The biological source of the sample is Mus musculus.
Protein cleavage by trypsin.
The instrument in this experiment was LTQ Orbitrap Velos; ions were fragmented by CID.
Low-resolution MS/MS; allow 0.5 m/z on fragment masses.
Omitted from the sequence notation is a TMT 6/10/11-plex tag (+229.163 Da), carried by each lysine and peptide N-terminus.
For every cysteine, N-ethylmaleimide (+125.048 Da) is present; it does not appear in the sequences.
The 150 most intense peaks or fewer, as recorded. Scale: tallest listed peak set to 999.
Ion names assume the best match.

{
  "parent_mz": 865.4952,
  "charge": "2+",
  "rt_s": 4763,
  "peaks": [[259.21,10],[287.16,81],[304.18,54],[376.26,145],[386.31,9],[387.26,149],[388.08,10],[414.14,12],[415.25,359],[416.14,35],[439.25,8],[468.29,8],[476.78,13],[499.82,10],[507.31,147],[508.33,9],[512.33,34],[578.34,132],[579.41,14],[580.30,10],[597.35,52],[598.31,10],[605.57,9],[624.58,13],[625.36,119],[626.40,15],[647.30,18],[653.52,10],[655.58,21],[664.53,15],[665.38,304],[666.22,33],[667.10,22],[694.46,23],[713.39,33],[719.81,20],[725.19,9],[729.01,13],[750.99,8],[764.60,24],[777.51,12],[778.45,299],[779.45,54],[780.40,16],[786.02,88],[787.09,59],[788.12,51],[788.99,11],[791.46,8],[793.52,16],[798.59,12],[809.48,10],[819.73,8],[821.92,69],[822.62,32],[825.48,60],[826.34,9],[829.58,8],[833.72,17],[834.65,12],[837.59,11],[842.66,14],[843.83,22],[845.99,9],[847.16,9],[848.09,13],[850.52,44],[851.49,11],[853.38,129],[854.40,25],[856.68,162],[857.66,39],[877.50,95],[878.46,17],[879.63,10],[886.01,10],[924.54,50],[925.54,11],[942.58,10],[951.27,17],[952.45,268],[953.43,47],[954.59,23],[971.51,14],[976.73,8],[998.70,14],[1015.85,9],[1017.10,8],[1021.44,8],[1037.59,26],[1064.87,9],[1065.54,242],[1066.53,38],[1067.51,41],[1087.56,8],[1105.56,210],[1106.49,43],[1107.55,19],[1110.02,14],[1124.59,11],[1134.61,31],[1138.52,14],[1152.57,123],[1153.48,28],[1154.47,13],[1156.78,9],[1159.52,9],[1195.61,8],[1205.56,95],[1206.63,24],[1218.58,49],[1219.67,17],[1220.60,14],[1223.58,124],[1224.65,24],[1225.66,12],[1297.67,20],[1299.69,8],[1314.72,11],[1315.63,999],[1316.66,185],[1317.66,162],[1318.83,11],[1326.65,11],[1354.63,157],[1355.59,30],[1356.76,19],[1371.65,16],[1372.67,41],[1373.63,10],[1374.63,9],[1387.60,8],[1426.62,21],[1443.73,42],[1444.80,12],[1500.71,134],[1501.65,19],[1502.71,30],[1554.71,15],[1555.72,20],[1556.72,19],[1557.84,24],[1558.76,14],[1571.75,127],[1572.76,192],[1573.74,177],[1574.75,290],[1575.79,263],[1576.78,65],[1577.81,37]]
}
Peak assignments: b1+ 287.16, y1+ 376.26, a2+ 387.26, b2+ 415.25, b2+ isotope 416.14, y2+ 507.31, y2+ isotope 508.33, b3+ 512.33, y3+ 578.34, y3+ isotope 579.41, a4+ 597.35, b4+ 625.36, b4+ isotope 626.40, y4+ 665.38, y4+ isotope 666.22, y10-H2O++ 713.39, y5+ 778.45, y5+ isotope 779.45, a5+ 825.48, b5+ 853.38, b5+ isotope 854.40, prec-H2O++ 856.68, y6+ 877.50, y6+ isotope 878.46, a6+ 924.54, b6+ 952.45, b6+ isotope 953.43, a7+ 1037.59, b7+ 1065.54, b7+ isotope 1066.53, y7+ 1105.56, y7+ isotope 1106.49, b8-H2O+ 1134.61, b8+ 1152.57, b8+ isotope 1153.48, b9-H2O+ 1205.56, y8+ 1218.58, y8+ isotope 1219.67, b9+ 1223.58, b9+ isotope 1224.65, y9+ 1315.63, y9+ isotope 1316.66, b10+ 1354.63, b10+ isotope 1355.59, y10+ 1443.73, y10+ isotope 1444.80
Peptide matches:
1. GQPLCVLSAMK (0.99)
Molecular formula: C71[13C]8H134N16[15N]2O20S2; Monoisotopic mass: 1728.9672 Da; Mass error: +5.0 ppm; Matched intensity: 63%; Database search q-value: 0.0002; Precursor neutral mass: 1728.976 Da